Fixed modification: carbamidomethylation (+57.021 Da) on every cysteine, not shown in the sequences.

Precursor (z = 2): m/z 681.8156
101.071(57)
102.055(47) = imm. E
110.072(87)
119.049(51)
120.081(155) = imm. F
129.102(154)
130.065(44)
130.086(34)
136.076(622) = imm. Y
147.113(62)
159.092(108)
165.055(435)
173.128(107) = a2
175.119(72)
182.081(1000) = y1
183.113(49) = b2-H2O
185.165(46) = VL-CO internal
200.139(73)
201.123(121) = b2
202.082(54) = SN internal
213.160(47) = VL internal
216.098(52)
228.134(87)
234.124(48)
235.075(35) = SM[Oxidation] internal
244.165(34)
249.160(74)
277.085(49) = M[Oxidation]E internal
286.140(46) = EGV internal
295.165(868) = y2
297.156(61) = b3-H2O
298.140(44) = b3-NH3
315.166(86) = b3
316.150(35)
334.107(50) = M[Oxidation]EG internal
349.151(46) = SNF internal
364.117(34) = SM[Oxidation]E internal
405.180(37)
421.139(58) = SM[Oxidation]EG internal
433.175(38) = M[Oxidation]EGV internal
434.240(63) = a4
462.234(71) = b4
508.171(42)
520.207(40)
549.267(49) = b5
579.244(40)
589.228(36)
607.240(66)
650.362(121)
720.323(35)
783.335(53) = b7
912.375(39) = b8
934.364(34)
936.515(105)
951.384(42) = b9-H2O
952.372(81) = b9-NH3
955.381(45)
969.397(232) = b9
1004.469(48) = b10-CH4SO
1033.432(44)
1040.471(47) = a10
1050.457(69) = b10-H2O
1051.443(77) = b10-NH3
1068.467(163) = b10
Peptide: LSNFSSM[Oxidation]EGVLY
Match confidence: firm, 99%
PTMs: oxidation on M7; Calculated monoisotopic mass: 1361.6173 Da; Error: -0.5 ppm; Intensity explained: 69%; Cleavages seen: 9 of 11; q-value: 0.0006; Protein: Pollen-specific protein SF3-like (LOC104234495, A0A1U7XIS4); Position in protein: 46-57; Precursor neutral mass: 1361.617 Da

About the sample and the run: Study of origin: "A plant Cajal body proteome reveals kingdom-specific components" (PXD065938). The sample under study is from Nicotiana benthamiana. Experimental condition: material: leaf; extract: streptavidin-enriched biotinylated proteins; treatment: biotin labelling; method: Q Exactive HF, top7; pooled peak list. Proteins were cut into peptides with trypsin. Peaks come from MaxQuant's processed lists, in which most multiply charged fragments are given as 1+.